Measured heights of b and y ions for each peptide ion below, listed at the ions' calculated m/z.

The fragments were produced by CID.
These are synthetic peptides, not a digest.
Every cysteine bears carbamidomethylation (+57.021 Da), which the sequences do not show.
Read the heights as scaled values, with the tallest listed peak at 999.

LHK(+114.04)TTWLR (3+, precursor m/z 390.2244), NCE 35
175.119[125] <y_1>
237.645[125] <y_3²⁺>
247.148[50] <b_3²⁺>
251.150[362] <b_2>
288.203[825] <y_2>
297.672[225] <b_4²⁺>
348.195[625] <b_5²⁺>
441.235[150] <b_6²⁺>
459.761[587] <y_6²⁺>
474.282[999] <y_3>
493.288[100] <b_3>
497.777[75] <b_7²⁺>
528.291[825] <y_7²⁺>
575.330[312] <y_4>
594.336[62] <b_4>
676.378[62] <y_5>
695.383[37] <b_5>

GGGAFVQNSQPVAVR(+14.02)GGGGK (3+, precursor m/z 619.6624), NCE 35
243.109[80] <b_4>
358.214[20] <y_8²⁺>
375.199[20] <y_5>
390.177[170] <b_5>
456.275[180] <y_10²⁺>
489.246[210] <b_6>
520.304[50] <y_11²⁺>
563.820[150] <y_12²⁺>
684.871[619] <y_14²⁺>
715.421[30] <y_8>
731.347[20] <b_8>
734.405[539] <y_15²⁺>
798.916[30] <b_17²⁺>
807.939[999] <y_16²⁺>
843.458[20] <y_17²⁺>
871.968[20] <y_18²⁺>
911.542[80] <y_10>
946.438[20] <b_10>

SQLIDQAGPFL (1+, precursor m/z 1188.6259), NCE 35
376.223[30] <y_3>
433.245[80] <y_4>
442.266[30] <b_4>
504.282[40] <y_5>
557.293[50] <b_5>
632.340[150] <y_6>
685.352[120] <b_6>
747.367[180] <y_7>
756.389[480] <b_7>
813.410[310] <b_8>
860.451[80] <y_8>
910.463[50] <b_9>
973.535[160] <y_9>
1057.531[999] <b_10>

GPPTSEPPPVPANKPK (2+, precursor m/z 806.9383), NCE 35
353.182[20] <b_4>
522.814[60] <y_10²⁺>
569.257[180] <b_6>
630.851[10] <y_12²⁺>
654.393[170] <y_6>
666.309[20] <b_7>
729.901[40] <y_14²⁺>
778.428[10] <y_15²⁺>
850.515[30] <y_8>
947.567[80] <y_9>
959.483[120] <b_10>
1044.620[999] <y_10>
1173.663[40] <y_11>
1260.695[30] <y_12>
1361.742[20] <y_13>
1369.711[40] <b_14>
1458.795[40] <y_14>

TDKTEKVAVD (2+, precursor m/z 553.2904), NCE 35
217.082[110] <b_2>
233.113[160] <y_2>
304.150[30] <y_3>
345.177[140] <b_3>
401.719[120] <b_7²⁺>
403.219[40] <y_4>
437.237[200] <b_8²⁺>
445.253[769] <y_8²⁺>
446.225[240] <b_4>
486.772[999] <b_9²⁺>
502.767[70] <y_9²⁺>
531.314[250] <y_5>
575.267[240] <b_5>
660.356[160] <y_6>
703.362[110] <b_6>
761.404[480] <y_7>
802.430[250] <b_7>
873.468[230] <b_8>
889.499[80] <y_8>
972.536[60] <b_9>

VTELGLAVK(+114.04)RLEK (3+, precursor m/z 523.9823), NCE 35
201.123[50] <b_2>
330.166[30] <b_3>
443.250[40] <b_4>
479.296[20] <y_7²⁺>
535.838[20] <y_8²⁺>
564.348[130] <y_9²⁺>
620.890[170] <y_10²⁺>
684.393[70] <b_7>
685.412[999] <y_11²⁺>
712.417[10] <b_12²⁺>
735.936[210] <y_12²⁺>

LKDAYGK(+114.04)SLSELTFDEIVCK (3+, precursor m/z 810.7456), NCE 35
242.186[30] <b_2>
260.152[20] <y_4²⁺>
296.160[20] <b_5²⁺>
307.143[200] <y_2>
357.213[60] <b_3>
406.212[220] <y_3>
428.250[80] <b_4>
445.740[70] <b_7²⁺>
489.256[50] <b_8²⁺>
506.244[70] <y_8²⁺>
519.296[140] <y_4>
545.798[310] <b_9²⁺>
562.786[60] <y_9²⁺>
589.314[200] <b_10²⁺>
591.314[240] <b_5>
627.308[70] <y_10²⁺>
648.339[250] <y_5>
653.836[230] <b_11²⁺>
670.824[40] <y_11²⁺>
710.378[839] <b_12²⁺>
727.366[50] <y_12²⁺>
760.901[999] <b_13²⁺>
763.365[519] <y_6>
770.882[150] <y_13²⁺>
834.436[300] <b_14²⁺>
890.473[280] <b_7>
891.951[220] <y_14²⁺>
910.434[829] <y_7>
920.461[210] <y_15²⁺>
956.470[50] <b_16²⁺>
977.505[90] <b_8>
1001.993[90] <y_16²⁺>
1011.482[989] <y_8>
1013.012[739] <b_17²⁺>
1037.512[90] <y_17²⁺>
1062.547[80] <b_18²⁺>
1090.589[130] <b_9>
1095.025[250] <y_18²⁺>
1124.566[260] <y_9>
1142.562[320] <b_19²⁺>
1159.073[30] <y_19²⁺>
1177.621[40] <b_10>
1253.608[100] <y_10>
1306.664[50] <b_11>
1340.640[120] <y_11>
1419.748[30] <b_12>
1453.724[20] <y_12>
1540.756[20] <y_13>

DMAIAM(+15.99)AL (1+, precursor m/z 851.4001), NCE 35
318.112[20] <b_3>
350.174[70] <y_3>
421.212[170] <y_4>
431.196[30] <b_4>
502.233[90] <b_5>
534.296[130] <y_5>
605.333[110] <y_6>
649.268[420] <b_6>
720.305[999] <b_7>